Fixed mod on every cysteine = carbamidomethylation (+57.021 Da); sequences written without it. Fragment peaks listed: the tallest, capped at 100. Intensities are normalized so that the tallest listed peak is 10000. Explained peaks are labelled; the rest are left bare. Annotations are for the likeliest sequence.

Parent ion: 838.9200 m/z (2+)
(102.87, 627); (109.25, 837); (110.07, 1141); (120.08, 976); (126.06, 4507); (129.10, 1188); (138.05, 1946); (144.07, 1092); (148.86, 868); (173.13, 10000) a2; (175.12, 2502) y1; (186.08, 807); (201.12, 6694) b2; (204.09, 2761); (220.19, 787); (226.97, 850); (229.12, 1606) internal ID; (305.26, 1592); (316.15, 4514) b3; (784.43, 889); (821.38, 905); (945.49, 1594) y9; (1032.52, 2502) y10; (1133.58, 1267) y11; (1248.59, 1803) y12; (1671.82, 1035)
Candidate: SIDLDTSGTEAAVLER
Est. probability: 90%
PTMs: none
Elemental formula: C69H117N19O29
Precursor mass error: -0.6 ppm
Matched intensity: 59%
Bonds covered: 7 of 15
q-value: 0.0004
Species: Cupriavidus necator
Residues whose order the peaks leave open: S1-I2, G8-E15

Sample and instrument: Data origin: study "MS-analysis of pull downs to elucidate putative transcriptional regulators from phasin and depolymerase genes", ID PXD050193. Sample: Cupriavidus necator H16. Promoter pull-down assays with crude protein extracts of a Ralstonia eutropha (Cupriavidus necator) H16-derived PHA copolymer-producing strain were used to find putative transcriptional regulators of the phasin gene phaP1 and the depolymerase genes phaZ3 and phaZ5. Extracts came from the growth phase (24 h, basal PHA) and the PHA-accumulation phase (72 h) on canola oil. The sample: strain: Re2058/pCB113 (derived from H16); material: promoter pull-down eluate from crude protein extract; medium: mineral salts medium with canola oil and urea; treatment: promoter DNA pull-down. Digest: trypsin. Data were collected on Q Exactive HF. Fragment peaks have been charge-reduced to 1+ wherever their charge could be determined.